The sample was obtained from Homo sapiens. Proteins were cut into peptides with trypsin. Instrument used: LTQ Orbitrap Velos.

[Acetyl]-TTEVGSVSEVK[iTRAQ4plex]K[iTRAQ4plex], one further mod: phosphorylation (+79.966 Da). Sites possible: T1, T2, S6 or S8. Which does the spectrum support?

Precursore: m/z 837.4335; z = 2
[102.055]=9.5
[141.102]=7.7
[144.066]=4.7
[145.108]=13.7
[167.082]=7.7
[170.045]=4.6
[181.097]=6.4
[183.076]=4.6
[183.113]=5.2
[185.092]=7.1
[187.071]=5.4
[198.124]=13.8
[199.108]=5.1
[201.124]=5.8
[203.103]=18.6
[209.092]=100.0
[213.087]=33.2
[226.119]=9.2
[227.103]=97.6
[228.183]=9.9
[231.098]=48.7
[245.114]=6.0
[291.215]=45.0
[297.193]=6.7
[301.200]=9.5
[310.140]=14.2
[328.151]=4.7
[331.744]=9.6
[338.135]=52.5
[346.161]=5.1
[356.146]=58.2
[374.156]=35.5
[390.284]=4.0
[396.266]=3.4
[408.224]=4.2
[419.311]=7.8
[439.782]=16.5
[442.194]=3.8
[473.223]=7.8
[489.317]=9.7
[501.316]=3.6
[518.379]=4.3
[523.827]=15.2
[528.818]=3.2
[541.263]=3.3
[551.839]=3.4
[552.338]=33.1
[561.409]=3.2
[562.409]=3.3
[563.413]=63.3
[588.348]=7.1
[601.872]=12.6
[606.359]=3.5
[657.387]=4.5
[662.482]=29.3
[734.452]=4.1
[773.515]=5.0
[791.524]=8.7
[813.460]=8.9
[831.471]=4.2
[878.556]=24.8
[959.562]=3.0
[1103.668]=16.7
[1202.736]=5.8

y_6 2+ at 489.317 and y_5 at 878.556 can be explained by S6 but not by S8. S6, not T2, is consistent with b_2 at 245.114, b_3 at 374.156 and b_4 at 473.223. Agreement with b_2 at 245.114, b_3 at 374.156 and b_4 at 473.223 is found for S6 but not for T1. S6 bears the modification, and the peptide is [Acetyl]-TTEVGS[Phospho]VSEVK[iTRAQ4plex]K[iTRAQ4plex].

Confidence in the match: secure
Matched peaks: b_2-H2O (227.103), y_2 (563.413), b_3-H2O (356.146), internal-TE (231.098), y_1 (291.215), b_3 (374.156), internal-TE-H2O (213.087), y_8-H3PO4 2+ (552.338), y_3 (662.482), y_5 (878.556), internal-TE-CO (203.103), y_8-H3PO4 (1103.668), y_7-H3PO4 2+ (523.827), tag ion (145.108), y_9-H3PO4 2+ (601.872), y_6 2+ (489.317), imm(E) (102.055), y_4 (791.524), b_4 (473.223), internal-SEVK[iTRAQ4plex] (588.348), b_2 (245.114), y_9-H3PO4 (1202.736), a_3 (346.161), y_4-H2O (773.515), b_1 (144.066), internal-EVK[iTRAQ4plex] (501.316)